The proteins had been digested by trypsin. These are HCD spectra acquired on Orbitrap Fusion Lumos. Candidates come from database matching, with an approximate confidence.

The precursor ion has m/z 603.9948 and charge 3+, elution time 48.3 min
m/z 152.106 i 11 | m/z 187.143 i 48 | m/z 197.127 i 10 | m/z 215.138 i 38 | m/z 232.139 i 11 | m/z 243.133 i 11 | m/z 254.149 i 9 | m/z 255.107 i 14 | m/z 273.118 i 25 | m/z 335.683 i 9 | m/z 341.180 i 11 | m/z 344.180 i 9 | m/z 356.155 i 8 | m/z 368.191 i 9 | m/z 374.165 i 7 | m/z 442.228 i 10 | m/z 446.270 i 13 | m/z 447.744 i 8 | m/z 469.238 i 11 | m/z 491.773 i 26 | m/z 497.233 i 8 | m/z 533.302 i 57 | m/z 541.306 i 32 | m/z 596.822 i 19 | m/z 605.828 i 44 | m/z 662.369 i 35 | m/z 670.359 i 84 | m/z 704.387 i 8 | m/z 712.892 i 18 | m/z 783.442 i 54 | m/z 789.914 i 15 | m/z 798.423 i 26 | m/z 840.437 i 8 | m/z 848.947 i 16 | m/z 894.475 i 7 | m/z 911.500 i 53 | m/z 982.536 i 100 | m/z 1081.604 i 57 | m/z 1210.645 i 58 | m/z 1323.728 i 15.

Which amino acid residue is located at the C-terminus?
Arginine (R).

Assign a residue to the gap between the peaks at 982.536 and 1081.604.
That is a gap of 99.068, so it matches valine (V) (residue mass 99.068).

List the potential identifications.
LTGNTLEVAQLHSTLGR (confidence 99%)

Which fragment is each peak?
982.536: y9, 670.359: y6, 1210.645: y11, 533.302: y5, 1081.604: y10, 783.442: y7, 911.500: y8, 187.143: a2, 605.828: y11²⁺, 215.138: b2, 662.369: y12²⁺, 541.306: y10²⁺, 491.773: y9²⁺, 798.423: y15²⁺, 273.118: TGN internal, 596.822: y11-H2O²⁺, 712.892: y13²⁺, 848.947: y16²⁺, 1323.728: y12, 255.107: TGN-H2O internal, 446.270: y4, 469.238: b5-H2O, 243.133: LE internal, 232.139: y2, 197.127: b2-H2O, 254.149: b3-H2O, 368.191: b4-H2O, 344.180: TLE internal, 335.683: y6²⁺, 840.437: y16-NH3²⁺, 447.744: y8-NH3²⁺, 894.475: y8-NH3, 374.165: TGNT internal